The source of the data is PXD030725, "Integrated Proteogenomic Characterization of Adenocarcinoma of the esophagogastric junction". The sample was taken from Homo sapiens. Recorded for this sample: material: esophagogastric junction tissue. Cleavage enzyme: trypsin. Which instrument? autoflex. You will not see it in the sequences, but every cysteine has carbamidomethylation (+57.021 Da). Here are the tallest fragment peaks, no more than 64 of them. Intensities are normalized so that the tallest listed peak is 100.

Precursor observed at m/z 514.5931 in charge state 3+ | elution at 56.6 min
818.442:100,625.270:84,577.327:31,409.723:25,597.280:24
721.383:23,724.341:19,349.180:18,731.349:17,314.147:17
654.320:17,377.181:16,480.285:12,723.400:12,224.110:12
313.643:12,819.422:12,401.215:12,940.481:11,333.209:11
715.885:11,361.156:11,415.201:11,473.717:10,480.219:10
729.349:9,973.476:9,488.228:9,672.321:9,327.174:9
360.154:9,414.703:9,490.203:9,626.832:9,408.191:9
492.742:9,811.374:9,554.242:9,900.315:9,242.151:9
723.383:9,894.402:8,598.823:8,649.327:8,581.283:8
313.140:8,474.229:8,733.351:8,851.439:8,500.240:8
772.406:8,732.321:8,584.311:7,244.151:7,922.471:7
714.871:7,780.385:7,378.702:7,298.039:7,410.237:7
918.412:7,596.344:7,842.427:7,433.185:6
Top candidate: [Delta:H(2)C(2)]-FADQHVPGSPFSVK [strong, 85%] / anything else [very weak, 15%]
Calculated monoisotopic mass: 1540.7674 Da | Share of listed intensity explained: 45% | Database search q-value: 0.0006 | Neutral mass: 1540.757 Da
Marked peaks: y3 = 333.209; y4 = 480.285; y5 = 577.327; y7 = 721.383; y8 = 818.442; y8^2+ = 409.723; y12^2+ = 649.327; b3 = 360.154; b5 = 625.270; b5^2+ = 313.140; b6 = 724.341; y8-NH3^2+ = 401.215; b9-H2O^2+ = 474.229; a5 = 597.280; int DQHV = 480.219